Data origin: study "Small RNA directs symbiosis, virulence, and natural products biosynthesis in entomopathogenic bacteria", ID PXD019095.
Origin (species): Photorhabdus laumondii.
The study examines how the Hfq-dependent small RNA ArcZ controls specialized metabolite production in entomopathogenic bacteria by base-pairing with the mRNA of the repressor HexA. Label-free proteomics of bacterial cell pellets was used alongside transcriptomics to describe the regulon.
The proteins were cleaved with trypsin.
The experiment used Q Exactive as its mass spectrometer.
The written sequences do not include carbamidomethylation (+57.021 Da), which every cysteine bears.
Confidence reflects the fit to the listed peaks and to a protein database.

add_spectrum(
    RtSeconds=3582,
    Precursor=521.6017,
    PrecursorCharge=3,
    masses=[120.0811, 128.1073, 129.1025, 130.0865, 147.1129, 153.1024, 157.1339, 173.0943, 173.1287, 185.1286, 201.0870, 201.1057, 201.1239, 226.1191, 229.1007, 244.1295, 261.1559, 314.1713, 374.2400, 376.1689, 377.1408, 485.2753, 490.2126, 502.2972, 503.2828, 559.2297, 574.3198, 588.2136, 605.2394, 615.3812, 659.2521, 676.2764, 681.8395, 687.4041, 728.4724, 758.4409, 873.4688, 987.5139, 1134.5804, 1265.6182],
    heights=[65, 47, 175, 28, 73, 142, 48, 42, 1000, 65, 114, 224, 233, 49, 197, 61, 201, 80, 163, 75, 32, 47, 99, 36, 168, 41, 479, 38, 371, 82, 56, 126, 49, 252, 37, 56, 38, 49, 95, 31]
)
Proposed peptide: TVPMFNDALAELNK (confidence 99%)
Molecular formula: C69H111N17O22S; Calculated monoisotopic mass: 1561.7810 Da; Precursor error: +1.4 ppm; Explained intensity: 90%; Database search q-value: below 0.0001; From protein: Small ribosomal subunit protein uS2 (rpsB, Q7N8P7); Location: 46-59; Residues the ladder does not order: T1-V2
What each peak is: immonium F = 120.0811, y1-18 = 129.1025, y1-17 = 130.0865, y1 = 147.1129, int(AL-28) = 157.1339, int(AE-28) = 173.0943, a2 = 173.1287, int(AL) = 185.1286, int(AE) = 201.0870, int(PM-28) = 201.1057, b2 = 201.1239, int(PM) = 229.1007, y2-17 = 244.1295, y2 = 261.1559, int(LAE) = 314.1713, y3 = 374.2400, int(PMF) = 376.1689, int(FND) = 377.1408, y4-18 = 485.2753, int(PMFN) = 490.2126, y4 = 503.2828, y5 = 574.3198, int(PMFND) = 605.2394, int(PMFNDA) = 676.2764, y12^2+ = 681.8395, y6 = 687.4041, y7 = 758.4409, y8 = 873.4688, y9 = 987.5139, y10 = 1134.5804, y11 = 1265.6182